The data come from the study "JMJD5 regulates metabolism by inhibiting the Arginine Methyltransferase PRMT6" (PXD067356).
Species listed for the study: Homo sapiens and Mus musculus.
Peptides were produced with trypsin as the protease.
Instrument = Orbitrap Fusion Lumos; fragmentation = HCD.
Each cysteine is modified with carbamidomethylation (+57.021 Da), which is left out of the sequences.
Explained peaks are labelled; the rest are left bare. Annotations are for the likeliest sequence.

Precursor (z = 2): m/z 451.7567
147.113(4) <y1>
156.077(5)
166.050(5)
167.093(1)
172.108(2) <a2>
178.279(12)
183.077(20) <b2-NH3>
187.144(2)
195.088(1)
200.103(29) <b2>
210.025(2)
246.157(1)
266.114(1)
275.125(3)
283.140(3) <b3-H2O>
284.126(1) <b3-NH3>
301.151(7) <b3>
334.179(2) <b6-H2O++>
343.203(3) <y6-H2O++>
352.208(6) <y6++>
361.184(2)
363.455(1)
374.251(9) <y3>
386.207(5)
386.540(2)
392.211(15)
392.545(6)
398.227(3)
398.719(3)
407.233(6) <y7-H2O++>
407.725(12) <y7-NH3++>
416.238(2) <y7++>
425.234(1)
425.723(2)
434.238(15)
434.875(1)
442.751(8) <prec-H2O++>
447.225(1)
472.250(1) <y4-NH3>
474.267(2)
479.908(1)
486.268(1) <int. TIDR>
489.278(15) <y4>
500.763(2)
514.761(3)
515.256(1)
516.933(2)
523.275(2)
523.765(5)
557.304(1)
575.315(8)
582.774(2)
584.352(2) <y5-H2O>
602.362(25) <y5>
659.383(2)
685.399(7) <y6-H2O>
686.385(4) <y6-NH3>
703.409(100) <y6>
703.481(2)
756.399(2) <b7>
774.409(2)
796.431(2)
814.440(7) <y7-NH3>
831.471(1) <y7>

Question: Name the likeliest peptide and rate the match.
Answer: AQTIDRAK, 99%

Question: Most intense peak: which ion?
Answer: m/z 703.409 is identified as y6, representing the last 6 residues (TIDRAK), charge 1+.

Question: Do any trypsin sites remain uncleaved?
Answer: 1 altogether: after R6.

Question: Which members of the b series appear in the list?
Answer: b2, b3 and b7.